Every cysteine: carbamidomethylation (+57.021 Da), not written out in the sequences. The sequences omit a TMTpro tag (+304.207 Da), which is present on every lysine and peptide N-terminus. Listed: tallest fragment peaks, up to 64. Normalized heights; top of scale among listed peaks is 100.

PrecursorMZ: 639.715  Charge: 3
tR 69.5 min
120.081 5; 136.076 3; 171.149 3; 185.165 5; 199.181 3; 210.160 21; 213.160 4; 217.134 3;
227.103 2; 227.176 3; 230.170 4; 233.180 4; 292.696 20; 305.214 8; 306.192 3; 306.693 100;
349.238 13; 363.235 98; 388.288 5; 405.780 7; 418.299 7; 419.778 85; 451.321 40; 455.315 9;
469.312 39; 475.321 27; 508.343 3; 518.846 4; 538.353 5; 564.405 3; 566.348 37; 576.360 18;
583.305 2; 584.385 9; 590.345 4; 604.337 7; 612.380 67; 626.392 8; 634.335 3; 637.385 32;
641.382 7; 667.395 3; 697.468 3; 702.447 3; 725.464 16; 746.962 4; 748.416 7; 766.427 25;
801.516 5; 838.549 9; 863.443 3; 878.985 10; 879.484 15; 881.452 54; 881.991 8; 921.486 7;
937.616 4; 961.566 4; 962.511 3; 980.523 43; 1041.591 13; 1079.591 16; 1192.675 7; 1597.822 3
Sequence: LGHILVVDEADK [confident]
Elemental formula: C74[13C]14H147N17[15N]4O25
Bond coverage: 11 of 11
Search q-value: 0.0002
Protein match: von Willebrand factor A domain-containing protein 8 (Vwa8, Q8CC88)
Protein's organism: Mus musculus
Stretches of unproven order: none
Peak identities:
* 185.165 = LV-CO internal
* 199.181 = IL-CO internal
* 213.160 = LV internal
* 227.176 = IL internal
* 305.214 = cleaved tag
* 306.693 = b3(2+)
* 363.235 = b4(2+)
* 418.299 = b1
* 419.778 = b5(2+)
* 451.321 = y1
* 469.312 = b6(2+)
* 475.321 = b2
* 518.846 = b7(2+)
* 566.348 = y2
* 576.360 = b8(2+)
* 584.385 = a3
* 612.380 = b3
* 637.385 = y3
* 667.395 = b10-H2O(2+)
* 697.468 = a4
* 725.464 = b4
* 748.416 = y4-H2O
* 766.427 = y4
* 838.549 = b5
* 863.443 = y5-H2O
* 881.452 = y5
* 937.616 = b6
* 962.511 = y6-H2O
* 980.523 = y6
* 1079.591 = y7
* 1192.675 = y8

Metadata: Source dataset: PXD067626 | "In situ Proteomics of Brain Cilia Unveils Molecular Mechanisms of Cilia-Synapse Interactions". Sample: Mus musculus. Proximity biotinylation with an Arl13b-TurboID knock-in mouse was used to map the proteome of primary cilia in brain and compare it with kidney cilia. Streptavidin-enriched biotinylated proteins from TurboID and control tissues were quantified by multiplexed TMTpro proteomics after high-pH fractionation. The sample: extract: streptavidin-enriched biotinylated proteins; fraction: fraction 6. Proteins were proteolysed with trypsin. The method of fragmentation was HCD.